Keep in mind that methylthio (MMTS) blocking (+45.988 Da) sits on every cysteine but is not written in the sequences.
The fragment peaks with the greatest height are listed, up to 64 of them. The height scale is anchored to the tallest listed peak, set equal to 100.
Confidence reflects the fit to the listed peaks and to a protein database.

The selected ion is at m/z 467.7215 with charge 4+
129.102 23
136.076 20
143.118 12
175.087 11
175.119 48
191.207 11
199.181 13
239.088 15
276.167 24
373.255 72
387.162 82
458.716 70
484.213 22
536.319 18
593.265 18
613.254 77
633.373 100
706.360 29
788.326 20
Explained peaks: y1 at 175.12; y3 at 373.26; y4 at 536.32; y5 at 633.37; b3 at 387.16; b4 at 484.21; b5 at 613.25; immonium Y at 136.08
Putative peptide: DRDPEAQFEM(ox)PYVVR (0.99)
PTMs: oxidation on M10
Formula: C81H122N22O27S
Calculated mass: 1866.8570 Da
Precursor mass error: -0.1 ppm
Bonds covered: 7 of 14
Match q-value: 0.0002
Measured neutral mass: 1866.857 Da

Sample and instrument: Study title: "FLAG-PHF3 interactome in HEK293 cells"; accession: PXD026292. The origin of the sample is Homo sapiens. The study identifies PHF3 as a reader of the phosphorylated RNA polymerase II C-terminal domain and a regulator of transcription and mRNA stability. This dataset maps the PHF3 interactome: FLAG-tagged PHF3 was transiently expressed in HEK293T cells and immunoprecipitated with anti-FLAG beads, with empty-vector immunoprecipitations as controls, across several independent experiments. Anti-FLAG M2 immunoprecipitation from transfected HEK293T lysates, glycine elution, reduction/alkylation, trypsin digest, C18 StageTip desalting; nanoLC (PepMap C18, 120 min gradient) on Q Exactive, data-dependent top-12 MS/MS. Recorded for this sample: strain: HEK293T; material: cells (anti-FLAG immunoprecipitate); treatment: empty vector control; time: 48 h after transfection; extract: glycine eluate, trypsin digest. Protease: trypsin. Fragmentation was carried out by HCD, with Q Exactive as the instrument.